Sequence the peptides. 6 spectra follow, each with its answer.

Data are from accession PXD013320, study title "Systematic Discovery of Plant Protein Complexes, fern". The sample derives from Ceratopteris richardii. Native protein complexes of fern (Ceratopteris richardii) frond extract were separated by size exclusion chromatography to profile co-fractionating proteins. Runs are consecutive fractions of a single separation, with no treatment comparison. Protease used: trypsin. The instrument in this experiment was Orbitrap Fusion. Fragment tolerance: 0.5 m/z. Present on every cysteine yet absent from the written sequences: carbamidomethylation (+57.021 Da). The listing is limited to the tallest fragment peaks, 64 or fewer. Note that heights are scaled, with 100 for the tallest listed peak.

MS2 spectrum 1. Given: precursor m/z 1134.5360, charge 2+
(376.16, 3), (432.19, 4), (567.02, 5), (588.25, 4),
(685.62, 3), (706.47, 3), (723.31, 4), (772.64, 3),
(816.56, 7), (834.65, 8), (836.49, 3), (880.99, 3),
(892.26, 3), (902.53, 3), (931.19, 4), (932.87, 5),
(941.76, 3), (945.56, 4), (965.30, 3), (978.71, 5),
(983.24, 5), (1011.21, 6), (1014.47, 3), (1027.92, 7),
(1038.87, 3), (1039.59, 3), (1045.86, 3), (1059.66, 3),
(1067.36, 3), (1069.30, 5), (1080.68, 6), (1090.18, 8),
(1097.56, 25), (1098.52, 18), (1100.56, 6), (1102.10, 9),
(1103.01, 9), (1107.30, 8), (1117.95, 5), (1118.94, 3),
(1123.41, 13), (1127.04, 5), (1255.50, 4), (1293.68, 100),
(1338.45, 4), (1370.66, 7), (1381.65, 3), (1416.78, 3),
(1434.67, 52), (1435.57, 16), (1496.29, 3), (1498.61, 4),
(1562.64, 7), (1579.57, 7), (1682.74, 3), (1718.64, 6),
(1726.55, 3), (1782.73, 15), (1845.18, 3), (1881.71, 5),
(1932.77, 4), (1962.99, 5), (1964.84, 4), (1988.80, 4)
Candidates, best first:
* MPSAVGYQPTLGTEM[Oxidation]GSLQER, secure, 99%
Marked peaks:
(376.16, 3) "n/a", (432.19, 4) "y3", (567.02, 5) "n/a", (588.25, 4) "n/a",
(685.62, 3) "n/a", (706.47, 3) "n/a", (723.31, 4) "n/a", (772.64, 3) "n/a",
(816.56, 7) "n/a", (834.65, 8) "n/a", (836.49, 3) "y7", (880.99, 3) "n/a",
(892.26, 3) "n/a", (902.53, 3) "n/a", (931.19, 4) "b9", (932.87, 5) "n/a",
(941.76, 3) "n/a", (945.56, 4) "n/a", (965.30, 3) "y8", (978.71, 5) "n/a",
(983.24, 5) "n/a", (1011.21, 6) "n/a", (1014.47, 3) "b10-H2O", (1027.92, 7) "n/a",
(1038.87, 3) "n/a", (1039.59, 3) "n/a", (1045.86, 3) "n/a", (1059.66, 3) "n/a",
(1067.36, 3) "n/a", (1069.30, 5) "n/a", (1080.68, 6) "n/a", (1090.18, 8) "n/a",
(1097.56, 25) "n/a", (1098.52, 18) "n/a", (1100.56, 6) "n/a", (1102.10, 9) "n/a",
(1103.01, 9) "n/a", (1107.30, 8) "n/a", (1117.95, 5) "n/a", (1118.94, 3) "n/a",
(1123.41, 13) "y10", (1127.04, 5) "n/a", (1255.50, 4) "n/a", (1293.68, 100) "n/a",
(1338.45, 4) "n/a", (1370.66, 7) "n/a", (1381.65, 3) "n/a", (1416.78, 3) "n/a",
(1434.67, 52) "y13", (1435.57, 16) "y13 M+1", (1496.29, 3) "n/a", (1498.61, 4) "n/a",
(1562.64, 7) "n/a", (1579.57, 7) "b15", (1682.74, 3) "n/a", (1718.64, 6) "n/a",
(1726.55, 3) "n/a", (1782.73, 15) "y16", (1845.18, 3) "n/a", (1881.71, 5) "y17",
(1932.77, 4) "n/a", (1962.99, 5) "n/a", (1964.84, 4) "b19", (1988.80, 4) "n/a"

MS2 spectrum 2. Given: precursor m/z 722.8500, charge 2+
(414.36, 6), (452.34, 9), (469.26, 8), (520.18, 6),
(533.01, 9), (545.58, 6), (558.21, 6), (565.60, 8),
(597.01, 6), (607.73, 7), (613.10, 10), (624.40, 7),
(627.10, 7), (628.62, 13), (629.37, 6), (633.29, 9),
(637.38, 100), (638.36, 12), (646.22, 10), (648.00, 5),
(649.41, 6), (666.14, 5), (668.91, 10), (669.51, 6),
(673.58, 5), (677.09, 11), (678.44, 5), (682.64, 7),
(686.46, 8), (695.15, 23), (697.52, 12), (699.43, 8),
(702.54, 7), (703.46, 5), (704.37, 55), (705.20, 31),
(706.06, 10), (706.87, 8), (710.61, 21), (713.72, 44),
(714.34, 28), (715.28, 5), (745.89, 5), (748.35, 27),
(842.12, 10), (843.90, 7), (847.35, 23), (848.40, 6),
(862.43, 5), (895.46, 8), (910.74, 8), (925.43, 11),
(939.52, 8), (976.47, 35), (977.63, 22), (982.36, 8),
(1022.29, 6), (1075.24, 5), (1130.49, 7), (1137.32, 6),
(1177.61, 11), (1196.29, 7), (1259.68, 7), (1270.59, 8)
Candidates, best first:
* GNPTVEVDLETDR, secure, 99%
Marked peaks:
(414.36, 6) "n/a", (452.34, 9) "b5-NH3", (469.26, 8) "b5", (520.18, 6) "y4",
(533.01, 9) "n/a", (545.58, 6) "n/a", (558.21, 6) "n/a", (565.60, 8) "n/a",
(597.01, 6) "n/a", (607.73, 7) "n/a", (613.10, 10) "n/a", (624.40, 7) "n/a",
(627.10, 7) "n/a", (628.62, 13) "n/a", (629.37, 6) "n/a", (633.29, 9) "y5",
(637.38, 100) "y11++", (638.36, 12) "n/a", (646.22, 10) "n/a", (648.00, 5) "n/a",
(649.41, 6) "n/a", (666.14, 5) "n/a", (668.91, 10) "n/a", (669.51, 6) "n/a",
(673.58, 5) "n/a", (677.09, 11) "n/a", (678.44, 5) "n/a", (682.64, 7) "n/a",
(686.46, 8) "n/a", (695.15, 23) "n/a", (697.52, 12) "n/a", (699.43, 8) "n/a",
(702.54, 7) "n/a", (703.46, 5) "n/a", (704.37, 55) "n/a", (705.20, 31) "n/a",
(706.06, 10) "n/a", (706.87, 8) "n/a", (710.61, 21) "n/a", (713.72, 44) "prec-H2O++",
(714.34, 28) "n/a", (715.28, 5) "n/a", (745.89, 5) "n/a", (748.35, 27) "y6",
(842.12, 10) "n/a", (843.90, 7) "n/a", (847.35, 23) "y7", (848.40, 6) "y7 M+1",
(862.43, 5) "n/a", (895.46, 8) "n/a", (910.74, 8) "n/a", (925.43, 11) "b9",
(939.52, 8) "n/a", (976.47, 35) "y8", (977.63, 22) "y8 M+1", (982.36, 8) "n/a",
(1022.29, 6) "n/a", (1075.24, 5) "n/a", (1130.49, 7) "n/a", (1137.32, 6) "n/a",
(1177.61, 11) "n/a", (1196.29, 7) "n/a", (1259.68, 7) "n/a", (1270.59, 8) "b12"

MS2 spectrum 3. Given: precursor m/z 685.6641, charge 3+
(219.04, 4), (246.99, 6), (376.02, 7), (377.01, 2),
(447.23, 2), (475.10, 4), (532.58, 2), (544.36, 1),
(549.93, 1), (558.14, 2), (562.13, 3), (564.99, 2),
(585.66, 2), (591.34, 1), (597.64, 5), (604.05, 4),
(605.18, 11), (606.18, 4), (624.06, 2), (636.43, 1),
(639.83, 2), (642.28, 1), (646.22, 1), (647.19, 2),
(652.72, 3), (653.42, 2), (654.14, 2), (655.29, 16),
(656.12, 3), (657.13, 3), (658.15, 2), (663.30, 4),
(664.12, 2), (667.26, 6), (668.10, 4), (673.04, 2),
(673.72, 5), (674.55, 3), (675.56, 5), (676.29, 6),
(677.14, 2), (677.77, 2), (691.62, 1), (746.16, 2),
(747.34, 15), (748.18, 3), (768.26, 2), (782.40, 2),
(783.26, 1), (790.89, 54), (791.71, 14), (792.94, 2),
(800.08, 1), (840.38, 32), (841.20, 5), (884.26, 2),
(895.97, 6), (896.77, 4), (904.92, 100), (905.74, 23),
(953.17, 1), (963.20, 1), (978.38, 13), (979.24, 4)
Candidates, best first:
* VFEVSLADLQNDEDHAPR, secure, 99%
Marked peaks:
(219.04, 4) "a2", (246.99, 6) "b2", (376.02, 7) "b3", (377.01, 2) "b3 M+1",
(447.23, 2) "n/a", (475.10, 4) "b4", (532.58, 2) "n/a", (544.36, 1) "n/a",
(549.93, 1) "n/a", (558.14, 2) "n/a", (562.13, 3) "b5", (564.99, 2) "n/a",
(585.66, 2) "n/a", (591.34, 1) "n/a", (597.64, 5) "n/a", (604.05, 4) "n/a",
(605.18, 11) "n/a", (606.18, 4) "n/a", (624.06, 2) "n/a", (636.43, 1) "n/a",
(639.83, 2) "n/a", (642.28, 1) "n/a", (646.22, 1) "n/a", (647.19, 2) "n/a",
(652.72, 3) "n/a", (653.42, 2) "n/a", (654.14, 2) "n/a", (655.29, 16) "y11++",
(656.12, 3) "n/a", (657.13, 3) "n/a", (658.15, 2) "n/a", (663.30, 4) "n/a",
(664.12, 2) "n/a", (667.26, 6) "n/a", (668.10, 4) "n/a", (673.04, 2) "n/a",
(673.72, 5) "n/a", (674.55, 3) "n/a", (675.56, 5) "n/a", (676.29, 6) "n/a",
(677.14, 2) "n/a", (677.77, 2) "n/a", (691.62, 1) "n/a", (746.16, 2) "n/a",
(747.34, 15) "y13++", (748.18, 3) "n/a", (768.26, 2) "n/a", (782.40, 2) "n/a",
(783.26, 1) "n/a", (790.89, 54) "y14++", (791.71, 14) "n/a", (792.94, 2) "n/a",
(800.08, 1) "n/a", (840.38, 32) "y15++", (841.20, 5) "n/a", (884.26, 2) "n/a",
(895.97, 6) "n/a", (896.77, 4) "n/a", (904.92, 100) "y16++", (905.74, 23) "n/a",
(953.17, 1) "n/a", (963.20, 1) "n/a", (978.38, 13) "y17++", (979.24, 4) "n/a"

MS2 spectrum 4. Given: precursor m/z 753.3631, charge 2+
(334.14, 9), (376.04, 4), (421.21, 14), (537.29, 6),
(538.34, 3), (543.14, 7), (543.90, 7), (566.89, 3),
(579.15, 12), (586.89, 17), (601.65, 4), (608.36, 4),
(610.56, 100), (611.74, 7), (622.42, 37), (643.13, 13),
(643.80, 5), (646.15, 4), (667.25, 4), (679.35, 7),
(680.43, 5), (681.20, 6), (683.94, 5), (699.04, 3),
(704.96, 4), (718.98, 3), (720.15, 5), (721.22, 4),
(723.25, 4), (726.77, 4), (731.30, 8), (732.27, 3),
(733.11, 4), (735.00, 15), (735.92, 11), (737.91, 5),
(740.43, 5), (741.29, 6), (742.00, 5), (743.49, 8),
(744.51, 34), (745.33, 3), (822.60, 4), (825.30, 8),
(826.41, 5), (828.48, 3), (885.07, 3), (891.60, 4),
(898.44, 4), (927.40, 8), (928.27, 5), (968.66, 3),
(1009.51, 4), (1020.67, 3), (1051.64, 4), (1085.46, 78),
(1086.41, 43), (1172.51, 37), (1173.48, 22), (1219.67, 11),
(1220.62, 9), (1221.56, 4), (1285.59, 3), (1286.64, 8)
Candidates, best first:
* GYLSPYFVTDSEK, secure, 99%
Marked peaks:
(334.14, 9) "b3", (376.04, 4) "n/a", (421.21, 14) "b4", (537.29, 6) "n/a",
(538.34, 3) "n/a", (543.14, 7) "n/a", (543.90, 7) "n/a", (566.89, 3) "n/a",
(579.15, 12) "y5", (586.89, 17) "y10++", (601.65, 4) "n/a", (608.36, 4) "n/a",
(610.56, 100) "n/a", (611.74, 7) "n/a", (622.42, 37) "n/a", (643.13, 13) "y11++",
(643.80, 5) "n/a", (646.15, 4) "n/a", (667.25, 4) "n/a", (679.35, 7) "n/a",
(680.43, 5) "n/a", (681.20, 6) "b6", (683.94, 5) "n/a", (699.04, 3) "n/a",
(704.96, 4) "n/a", (718.98, 3) "n/a", (720.15, 5) "n/a", (721.22, 4) "n/a",
(723.25, 4) "n/a", (726.77, 4) "n/a", (731.30, 8) "n/a", (732.27, 3) "n/a",
(733.11, 4) "n/a", (735.00, 15) "n/a", (735.92, 11) "n/a", (737.91, 5) "n/a",
(740.43, 5) "n/a", (741.29, 6) "n/a", (742.00, 5) "n/a", (743.49, 8) "n/a",
(744.51, 34) "prec-H2O++", (745.33, 3) "n/a", (822.60, 4) "n/a", (825.30, 8) "y7",
(826.41, 5) "y7 M+1", (828.48, 3) "b7", (885.07, 3) "n/a", (891.60, 4) "n/a",
(898.44, 4) "n/a", (927.40, 8) "b8", (928.27, 5) "b8 M+1", (968.66, 3) "n/a",
(1009.51, 4) "n/a", (1020.67, 3) "n/a", (1051.64, 4) "n/a", (1085.46, 78) "y9",
(1086.41, 43) "y9 M+1", (1172.51, 37) "y10", (1173.48, 22) "y10 M+1", (1219.67, 11) "n/a",
(1220.62, 9) "n/a", (1221.56, 4) "n/a", (1285.59, 3) "y11", (1286.64, 8) "n/a"

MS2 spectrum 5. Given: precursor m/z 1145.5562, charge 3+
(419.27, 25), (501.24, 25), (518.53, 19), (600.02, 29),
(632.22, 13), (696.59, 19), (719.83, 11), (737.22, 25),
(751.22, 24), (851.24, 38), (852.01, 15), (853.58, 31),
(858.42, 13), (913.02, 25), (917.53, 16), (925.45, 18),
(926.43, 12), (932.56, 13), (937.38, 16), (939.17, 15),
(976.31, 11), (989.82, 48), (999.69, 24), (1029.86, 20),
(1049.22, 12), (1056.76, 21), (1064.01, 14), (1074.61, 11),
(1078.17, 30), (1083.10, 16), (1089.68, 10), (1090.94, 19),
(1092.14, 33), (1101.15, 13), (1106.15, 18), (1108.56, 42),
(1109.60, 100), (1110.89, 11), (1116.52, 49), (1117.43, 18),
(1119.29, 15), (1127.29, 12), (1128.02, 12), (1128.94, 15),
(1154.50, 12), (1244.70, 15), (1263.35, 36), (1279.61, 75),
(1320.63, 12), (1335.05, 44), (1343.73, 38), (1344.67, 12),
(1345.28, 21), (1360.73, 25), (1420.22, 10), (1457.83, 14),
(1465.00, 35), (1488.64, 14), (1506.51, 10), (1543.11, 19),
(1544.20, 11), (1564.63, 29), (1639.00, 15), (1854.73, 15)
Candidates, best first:
* ADYASELGAPIIM[Oxidation]HDYLTGGFTANTSLAIYSR, probable, 85%
* other, outside chance, 15%
Marked peaks:
(419.27, 25) "n/a", (501.24, 25) "n/a", (518.53, 19) "n/a", (600.02, 29) "n/a",
(632.22, 13) "n/a", (696.59, 19) "y19+++", (719.83, 11) "n/a", (737.22, 25) "n/a",
(751.22, 24) "n/a", (851.24, 38) "n/a", (852.01, 15) "n/a", (853.58, 31) "y23+++",
(858.42, 13) "n/a", (913.02, 25) "n/a", (917.53, 16) "n/a", (925.45, 18) "n/a",
(926.43, 12) "n/a", (932.56, 13) "n/a", (937.38, 16) "n/a", (939.17, 15) "b17++",
(976.31, 11) "n/a", (989.82, 48) "b18++", (999.69, 24) "n/a", (1029.86, 20) "n/a",
(1049.22, 12) "n/a", (1056.76, 21) "n/a", (1064.01, 14) "n/a", (1074.61, 11) "n/a",
(1078.17, 30) "n/a", (1083.10, 16) "n/a", (1089.68, 10) "n/a", (1090.94, 19) "n/a",
(1092.14, 33) "n/a", (1101.15, 13) "n/a", (1106.15, 18) "n/a", (1108.56, 42) "y20-H2O++",
(1109.60, 100) "n/a", (1110.89, 11) "n/a", (1116.52, 49) "n/a", (1117.43, 18) "n/a",
(1119.29, 15) "n/a", (1127.29, 12) "n/a", (1128.02, 12) "n/a", (1128.94, 15) "n/a",
(1154.50, 12) "n/a", (1244.70, 15) "n/a", (1263.35, 36) "b24++", (1279.61, 75) "y23++",
(1320.63, 12) "a13", (1335.05, 44) "n/a", (1343.73, 38) "y12", (1344.67, 12) "y12 M+1",
(1345.28, 21) "n/a", (1360.73, 25) "n/a", (1420.22, 10) "n/a", (1457.83, 14) "y14",
(1465.00, 35) "n/a", (1488.64, 14) "n/a", (1506.51, 10) "n/a", (1543.11, 19) "y29++",
(1544.20, 11) "n/a", (1564.63, 29) "n/a", (1639.00, 15) "n/a", (1854.73, 15) "n/a"

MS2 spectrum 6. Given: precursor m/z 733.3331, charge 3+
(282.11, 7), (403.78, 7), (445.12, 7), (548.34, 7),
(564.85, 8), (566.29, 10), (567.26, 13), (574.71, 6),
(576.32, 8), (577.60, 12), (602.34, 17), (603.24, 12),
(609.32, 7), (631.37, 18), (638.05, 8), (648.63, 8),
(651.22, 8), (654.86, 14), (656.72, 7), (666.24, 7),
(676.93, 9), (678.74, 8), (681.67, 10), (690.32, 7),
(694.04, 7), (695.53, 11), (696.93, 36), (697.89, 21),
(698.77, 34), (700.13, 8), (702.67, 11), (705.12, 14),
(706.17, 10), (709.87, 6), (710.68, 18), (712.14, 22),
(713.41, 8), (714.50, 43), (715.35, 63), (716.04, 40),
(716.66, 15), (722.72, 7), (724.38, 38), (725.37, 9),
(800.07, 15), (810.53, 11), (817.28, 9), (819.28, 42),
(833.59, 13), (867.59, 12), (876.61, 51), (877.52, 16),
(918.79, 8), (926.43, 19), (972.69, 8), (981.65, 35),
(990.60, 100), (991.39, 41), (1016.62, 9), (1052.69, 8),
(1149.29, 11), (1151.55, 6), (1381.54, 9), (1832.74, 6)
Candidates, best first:
* AM[Oxidation]EVDEKPTEDYGDIGGLDK, probable, 90%
Marked peaks:
(282.11, 7) "n/a", (403.78, 7) "n/a", (445.12, 7) "n/a", (548.34, 7) "n/a",
(564.85, 8) "b10-H2O++", (566.29, 10) "n/a", (567.26, 13) "n/a", (574.71, 6) "n/a",
(576.32, 8) "n/a", (577.60, 12) "n/a", (602.34, 17) "y6", (603.24, 12) "n/a",
(609.32, 7) "n/a", (631.37, 18) "b11++", (638.05, 8) "n/a", (648.63, 8) "n/a",
(651.22, 8) "n/a", (654.86, 14) "n/a", (656.72, 7) "n/a", (666.24, 7) "n/a",
(676.93, 9) "n/a", (678.74, 8) "n/a", (681.67, 10) "n/a", (690.32, 7) "y13++",
(694.04, 7) "n/a", (695.53, 11) "n/a", (696.93, 36) "n/a", (697.89, 21) "n/a",
(698.77, 34) "n/a", (700.13, 8) "n/a", (702.67, 11) "n/a", (705.12, 14) "n/a",
(706.17, 10) "n/a", (709.87, 6) "y19+++", (710.68, 18) "n/a", (712.14, 22) "n/a",
(713.41, 8) "n/a", (714.50, 43) "n/a", (715.35, 63) "n/a", (716.04, 40) "n/a",
(716.66, 15) "n/a", (722.72, 7) "n/a", (724.38, 38) "n/a", (725.37, 9) "n/a",
(800.07, 15) "n/a", (810.53, 11) "n/a", (817.28, 9) "n/a", (819.28, 42) "b7 or y15++",
(833.59, 13) "n/a", (867.59, 12) "y16-H2O++", (876.61, 51) "y16++", (877.52, 16) "n/a",
(918.79, 8) "n/a", (926.43, 19) "y17++", (972.69, 8) "n/a", (981.65, 35) "y18-H2O++",
(990.60, 100) "y18++", (991.39, 41) "n/a", (1016.62, 9) "n/a", (1052.69, 8) "y10",
(1149.29, 11) "n/a", (1151.55, 6) "n/a", (1381.54, 9) "n/a", (1832.74, 6) "y17-H2O"